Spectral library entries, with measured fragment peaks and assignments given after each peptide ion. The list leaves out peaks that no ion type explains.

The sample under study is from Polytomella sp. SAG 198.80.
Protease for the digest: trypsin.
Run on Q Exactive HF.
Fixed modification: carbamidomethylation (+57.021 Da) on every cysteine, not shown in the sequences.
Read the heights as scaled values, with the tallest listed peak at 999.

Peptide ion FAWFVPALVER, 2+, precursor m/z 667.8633
(120.081,38) = imm(F)
(159.091,105) = imm(W)
(169.097,13) = int. PA
(175.119,38) = y1
(191.118,11) = a2
(219.112,13) = b2
(258.123,21) = int. AW
(282.179,22) = int. PAL
(306.160,45) = int. WF-CO
(334.156,59) = int. WF
(405.191,91) = b3
(552.257,50) = b4
(684.401,999) = y6
(783.470,376) = y7
(930.538,756) = y8
Posterior probability: 99%

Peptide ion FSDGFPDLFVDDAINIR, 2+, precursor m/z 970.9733
(120.081,18) = imm(F)
(175.119,24) = y1
(341.219,15) = int. INI
(379.164,18) = a4
(407.156,11) = b4
(586.369,101) = y5
(701.390,80) = y6
(816.421,69) = y7
(915.484,166) = y8
(1062.558,188) = y9
(1175.644,228) = y10
(1387.724,999) = y12
Posterior probability: 99%

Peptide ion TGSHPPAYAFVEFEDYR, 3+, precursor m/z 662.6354
(120.081,122) = imm(F)
(136.075,82) = imm(Y)
(175.118,72) = y1
(338.181,382) = y2
(383.165,37) = b4
(429.213,35) = int. PPAY
(453.208,69) = y3
(480.220,54) = b5
(500.250,96) = int. PPAYA
(582.252,74) = y4
(648.312,221) = b7
(729.316,683) = y5
(811.367,503) = b8
(840.344,84) = y6-H2O
(858.356,758) = y6
(882.404,999) = b9
(957.430,433) = y7
(1001.486,116) = a10
(1029.478,728) = b10
Posterior probability: 99%

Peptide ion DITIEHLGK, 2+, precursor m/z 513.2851
(110.072,62) = imm(H)
(129.102,99) = y1-H2O
(130.086,35) = y1-NH3
(143.118,47) = int. LG-CO
(147.113,68) = y1
(171.113,35) = int. LG
(187.144,155) = int. IT-CO
(197.128,34) = int. IT-H2O
(201.123,714) = a2
(204.134,36) = y2
(215.139,62) = int. IT
(229.118,265) = b2
(251.150,54) = int. HL
(267.108,85) = int. EH
(312.156,69) = b3-H2O
(317.218,119) = y3
(330.165,35) = b3
(362.180,38) = int. IEH-H2O
(380.192,190) = int. IEH
(399.229,49) = y7 2+
(437.212,53) = int. EHLG
(454.279,256) = y4
(481.241,369) = int. TIEH
(493.279,33) = int. IEHL
(565.311,177) = y5-H2O
(583.317,479) = y5
(696.409,276) = y6
(797.445,999) = y7
Posterior probability: 99%

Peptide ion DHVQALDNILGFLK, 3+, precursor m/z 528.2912
(120.081,68) = imm(F)
(147.113,46) = y1
(230.077,52) = int. DN
(253.093,238) = b2
(260.197,133) = y2
(318.181,176) = int. LGF
(343.160,39) = int. LDN
(352.162,270) = b3
(407.266,71) = y3
(464.288,575) = y4
(480.217,475) = b4
(523.260,56) = a5
(533.242,104) = b5-H2O
(534.231,43) = b5-NH3
(551.256,999) = b5
(577.370,929) = y5
(664.335,347) = b6
(779.368,450) = b7
(875.402,94) = b8-H2O
(893.410,540) = b8
(902.494,138) = y8-NH3
Posterior probability: 99%